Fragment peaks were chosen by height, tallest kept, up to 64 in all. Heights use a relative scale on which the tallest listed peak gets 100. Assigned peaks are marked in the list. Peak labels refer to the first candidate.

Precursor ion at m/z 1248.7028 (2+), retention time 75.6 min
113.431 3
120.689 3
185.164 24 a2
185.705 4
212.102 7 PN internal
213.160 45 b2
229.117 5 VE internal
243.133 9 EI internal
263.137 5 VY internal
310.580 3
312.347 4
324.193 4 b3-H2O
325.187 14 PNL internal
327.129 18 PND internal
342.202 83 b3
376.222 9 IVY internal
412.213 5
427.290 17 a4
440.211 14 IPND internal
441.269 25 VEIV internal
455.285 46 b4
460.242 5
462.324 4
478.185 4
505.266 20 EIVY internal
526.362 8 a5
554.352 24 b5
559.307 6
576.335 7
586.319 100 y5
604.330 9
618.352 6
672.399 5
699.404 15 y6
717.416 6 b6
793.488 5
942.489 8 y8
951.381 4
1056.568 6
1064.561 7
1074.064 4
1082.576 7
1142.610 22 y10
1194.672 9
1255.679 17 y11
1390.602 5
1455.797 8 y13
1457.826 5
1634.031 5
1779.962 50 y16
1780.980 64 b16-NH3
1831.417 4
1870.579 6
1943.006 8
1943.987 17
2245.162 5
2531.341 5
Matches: {"LVEIVYPNLTVLSLNEIPNDIK": 0.99}
Theoretical neutral mass: 2495.3887 Da
Share of listed intensity explained: 80%
Bond coverage: 11 of 21
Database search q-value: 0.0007
Source protein: Flagellar biosynthesis protein FlhA (flhA, Q18CZ8)
Organism: Clostridioides difficile
Residues whose order the peaks leave open: L1-V2, P7-L9, T10-V11, S13-L14, N15-E16, P18-K22

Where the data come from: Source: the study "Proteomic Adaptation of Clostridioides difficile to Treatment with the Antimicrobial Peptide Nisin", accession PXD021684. Organism: Clostridioides difficile 630. Sample details: strain: 630Δerm; genotype: wild type; material: cells; medium: brain heart infusion; treatment: none (control, before nisin); time: 0 min; extract: membrane fraction; method: Q Exactive, top10 DDA. The digest was prepared with trypsin. Fragmentation mode: HCD.